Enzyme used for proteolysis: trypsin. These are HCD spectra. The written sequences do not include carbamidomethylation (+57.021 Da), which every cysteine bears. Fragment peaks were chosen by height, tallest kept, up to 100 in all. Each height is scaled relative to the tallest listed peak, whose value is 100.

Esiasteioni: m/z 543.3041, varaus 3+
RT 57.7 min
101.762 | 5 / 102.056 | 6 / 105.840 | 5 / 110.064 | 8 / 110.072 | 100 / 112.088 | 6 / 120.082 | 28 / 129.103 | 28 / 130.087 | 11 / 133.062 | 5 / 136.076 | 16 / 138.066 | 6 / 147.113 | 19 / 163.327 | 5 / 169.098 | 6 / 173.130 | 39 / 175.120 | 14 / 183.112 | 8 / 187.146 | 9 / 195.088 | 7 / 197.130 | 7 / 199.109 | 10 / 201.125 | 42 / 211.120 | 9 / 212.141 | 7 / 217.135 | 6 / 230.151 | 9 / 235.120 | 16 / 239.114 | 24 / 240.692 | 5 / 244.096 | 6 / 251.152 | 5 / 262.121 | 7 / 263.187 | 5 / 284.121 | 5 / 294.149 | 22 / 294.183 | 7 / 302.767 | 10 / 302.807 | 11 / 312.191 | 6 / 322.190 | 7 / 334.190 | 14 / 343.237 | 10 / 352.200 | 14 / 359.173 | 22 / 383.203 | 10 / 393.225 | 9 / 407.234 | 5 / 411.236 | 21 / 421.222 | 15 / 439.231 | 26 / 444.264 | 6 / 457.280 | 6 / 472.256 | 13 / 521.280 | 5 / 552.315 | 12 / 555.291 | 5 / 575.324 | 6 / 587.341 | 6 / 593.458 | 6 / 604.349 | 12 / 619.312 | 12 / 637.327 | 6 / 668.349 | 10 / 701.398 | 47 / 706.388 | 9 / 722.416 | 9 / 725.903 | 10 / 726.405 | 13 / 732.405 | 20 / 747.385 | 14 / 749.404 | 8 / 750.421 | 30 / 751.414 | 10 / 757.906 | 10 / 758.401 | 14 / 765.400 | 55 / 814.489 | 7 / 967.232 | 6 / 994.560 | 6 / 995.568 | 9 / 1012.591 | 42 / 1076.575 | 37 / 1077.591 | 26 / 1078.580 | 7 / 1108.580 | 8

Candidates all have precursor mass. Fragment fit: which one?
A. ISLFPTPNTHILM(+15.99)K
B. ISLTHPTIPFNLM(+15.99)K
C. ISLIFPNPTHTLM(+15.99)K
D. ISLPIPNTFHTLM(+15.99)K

Pick B, ISLTHPTIPFNLM(+15.99)K. Tally of matched b and y ions: 6 for A, 12 for B, 5 for C and 5 for D.

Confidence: secure
Peaks accounted for:
* 147.11 = y1
* 294.15 = y2
* 407.23 = y3
* 521.28 = y4
* 668.35 = y5
* 765.40 = y6
* 383.20 = y6++
* 1076.58 = y9
* 757.91 = y13++
* 201.13 = b2
* 552.32 = b5
* 750.42 = b7
* 129.10 = y1-H2O
* 130.09 = y1-NH3
* 230.15 = y2-CH4SO
* 343.24 = y3-CH4SO
* 457.28 = y4-CH4SO
* 604.35 = y5-CH4SO
* 701.40 = y6-CH4SO
* 814.49 = y7-CH4SO
* 1012.59 = y9-CH4SO
* 749.40 = y13-NH3++
* 183.11 = b2-H2O
* 732.41 = b7-H2O
* 173.13 = a2
* 294.18 = internal PTI-H2O
* 312.19 = internal PTI
* 334.19 = internal LTH-H2O
* 352.20 = internal LTH
* 359.17 = internal PFN
* 439.23 = internal SLTH
* 472.26 = internal IPFN
* 110.07 = immonium H
* 120.08 = immonium F
* 758.40 = y13++ isotope